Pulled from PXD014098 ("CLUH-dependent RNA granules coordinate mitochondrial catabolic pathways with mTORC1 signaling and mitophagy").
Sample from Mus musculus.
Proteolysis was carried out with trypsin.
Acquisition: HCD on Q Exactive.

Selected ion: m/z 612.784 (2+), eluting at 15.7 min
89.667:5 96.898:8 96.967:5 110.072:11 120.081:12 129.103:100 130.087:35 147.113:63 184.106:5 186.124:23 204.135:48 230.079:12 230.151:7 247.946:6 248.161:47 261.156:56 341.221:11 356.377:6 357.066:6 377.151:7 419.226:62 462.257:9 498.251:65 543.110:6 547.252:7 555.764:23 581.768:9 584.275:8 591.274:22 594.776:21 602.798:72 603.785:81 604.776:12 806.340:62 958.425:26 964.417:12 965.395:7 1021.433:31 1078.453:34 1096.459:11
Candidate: GGDFTRGDGTGGK
Estimated confidence: 0.99
Not ruled out: -
PTMs: none; Chemical formula: C49H77N17O20; Theoretical neutral mass: 1223.5531 Da; Matched intensity: 73%; Source protein: Peptidyl-prolyl cis-trans isomerase B (Ppib, P24369); Species: Mus musculus
Matched peaks:
imm. F: 120.081
y(1)-H2O: 129.103
y(1)-NH3: 130.087
y(1): 147.113
y(2)-H2O: 186.124
y(2): 204.135
b(3): 230.079
y(3): 261.156
b(4): 377.151
y(5): 419.226
y(10)++: 498.251
y(11)-NH3++: 547.252
y(11)++: 555.764
y(12)++: 584.275
y(7): 591.274
prec-H2O++: 603.785
b(8): 806.340
b(10): 964.417
b(11): 1021.433
b(12): 1078.453